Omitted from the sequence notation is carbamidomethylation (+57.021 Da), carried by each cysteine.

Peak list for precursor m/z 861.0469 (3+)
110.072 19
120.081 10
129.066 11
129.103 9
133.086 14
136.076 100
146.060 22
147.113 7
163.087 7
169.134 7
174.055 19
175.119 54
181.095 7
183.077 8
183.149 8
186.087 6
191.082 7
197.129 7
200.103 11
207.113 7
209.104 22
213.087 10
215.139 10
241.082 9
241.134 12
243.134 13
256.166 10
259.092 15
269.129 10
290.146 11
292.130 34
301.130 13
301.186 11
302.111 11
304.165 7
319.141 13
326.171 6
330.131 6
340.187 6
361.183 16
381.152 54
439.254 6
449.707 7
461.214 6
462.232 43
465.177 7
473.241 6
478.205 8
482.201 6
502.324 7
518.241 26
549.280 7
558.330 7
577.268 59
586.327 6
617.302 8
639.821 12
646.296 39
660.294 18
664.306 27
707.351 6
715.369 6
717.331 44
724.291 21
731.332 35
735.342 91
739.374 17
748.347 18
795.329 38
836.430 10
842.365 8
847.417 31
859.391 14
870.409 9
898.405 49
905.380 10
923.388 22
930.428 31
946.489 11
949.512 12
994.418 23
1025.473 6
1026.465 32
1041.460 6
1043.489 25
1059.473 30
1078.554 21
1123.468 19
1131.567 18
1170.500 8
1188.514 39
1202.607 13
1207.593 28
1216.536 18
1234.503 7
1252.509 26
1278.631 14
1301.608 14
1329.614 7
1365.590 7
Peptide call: HAGDPVSAYQW[Trp->Kynurenin]LEEAQAM[Oxidation]DTADR
Posterior probability: 90%
Other candidates: none found
Chemical formula: C108H161N31O41S; Calculated monoisotopic mass: 2580.1187 Da; Precursor error: +0.1 ppm; Bond coverage: 19 of 22; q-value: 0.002; Order not fixed by the main ion series: H1-A2, G3-D4, M18-D19
Marked peaks:
- 175.119: y1+
- 290.146: y2+
- 361.183: y3+
- 181.095: y3++
- 462.232: y4+
- 724.291: y6+
- 795.329: y7+
- 923.388: y8+
- 994.418: y9+
- 1123.468: y10+
- 1252.509: y11+
- 1365.590: y12+
- 842.365: y14++
- 209.104: b2+
- 381.152: b4+
- 191.082: b4++
- 478.205: b5+
- 577.268: b6+
- 664.306: b7+
- 735.342: b8+
- 898.405: b9+
- 449.707: b9++
- 1026.465: b10+
- 1216.536: b11+
- 1329.614: b12+
- 660.294: y6-CH4SO+
- 731.332: y7-CH4SO+
- 859.391: y8-CH4SO+
- 905.380: y8-H2O+
- 930.428: y9-CH4SO+
- 1059.473: y10-CH4SO+
- 1188.514: y11-CH4SO+
- 1234.503: y11-H2O+
- 646.296: b7-H2O+
- 717.331: b8-H2O+
- 549.280: a6+
- 707.351: a8+
- 870.409: a9+
- 129.066: internal AG
- 169.134: internal PV-CO
- 197.129: internal PV
- 200.103: internal AQ
- 213.087: internal DP
- 215.139: internal LE-CO
- 241.082: internal EE-H2O
- 243.134: internal LE
- 259.092: internal EE
- 292.130: internal YQ
- 304.165: internal W[Trp->Kynurenin]L
- 319.141: internal QW[Trp->Kynurenin]
- 330.131: internal EEA
- 482.201: internal YQW[Trp->Kynurenin]
- 110.072: immonium H
- 136.076: immonium Y

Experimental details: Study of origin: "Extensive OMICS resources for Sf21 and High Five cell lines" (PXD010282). Organisms in this study: Spodoptera frugiperda and Trichoplusia ni. Experimental condition: strain: Sf21; material: cells; extract: tryptic peptides, high pH reversed-phase prefractionated; method: MaxQuant Andromeda peak list, HCD FTMS. The digesting enzyme was trypsin. Fragment m/z values are singly charged equivalents where a charge could be assigned, and as recorded otherwise.